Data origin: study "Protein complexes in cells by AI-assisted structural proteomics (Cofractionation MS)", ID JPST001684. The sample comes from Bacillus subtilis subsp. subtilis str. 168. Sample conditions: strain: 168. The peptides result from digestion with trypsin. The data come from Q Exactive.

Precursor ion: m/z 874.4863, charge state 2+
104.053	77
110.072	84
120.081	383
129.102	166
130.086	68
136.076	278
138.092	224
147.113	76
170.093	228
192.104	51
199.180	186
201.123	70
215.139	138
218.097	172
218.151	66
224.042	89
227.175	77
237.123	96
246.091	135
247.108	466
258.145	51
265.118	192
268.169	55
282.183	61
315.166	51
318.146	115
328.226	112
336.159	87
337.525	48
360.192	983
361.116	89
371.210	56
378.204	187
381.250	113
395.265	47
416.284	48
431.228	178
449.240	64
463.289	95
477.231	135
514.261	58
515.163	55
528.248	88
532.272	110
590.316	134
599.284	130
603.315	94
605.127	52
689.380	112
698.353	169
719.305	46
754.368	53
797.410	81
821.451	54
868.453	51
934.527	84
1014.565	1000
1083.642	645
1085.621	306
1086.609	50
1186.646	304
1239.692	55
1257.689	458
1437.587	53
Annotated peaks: y1 at 147.11, y2 at 218.15, y4 at 416.28, y10 at 1014.57, y11 at 1085.62, y12 at 1186.65, y13 at 1257.69, b2 at 265.12, b3 at 378.20, y1-H2O at 129.10, y1-NH3 at 130.09, y2-NH3 at 201.12, y13-H2O at 1239.69, b2-H2O at 247.11, b3-H2O at 360.19, a2 at 237.12, int. LI-CO at 199.18, int. TL at 215.14, int. LI at 227.18, int. TLI at 328.23, int. PMGIE at 528.25, int. PMGIEA at 599.28, Imm-M at 104.05, Imm-Y at 136.08
Peptide matches:
#1 YTLIATAPMGIEAVVAK (0.99)
PTMs: none
Molecular formula: C80H134N18O23S
Calculated monoisotopic mass: 1746.9590 Da
Mass error: -0.5 ppm
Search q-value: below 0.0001
Species: Bacillus subtilis
Observed mass: 1746.958 Da
Order not shown by the fragments: Y1-T2, P8-A13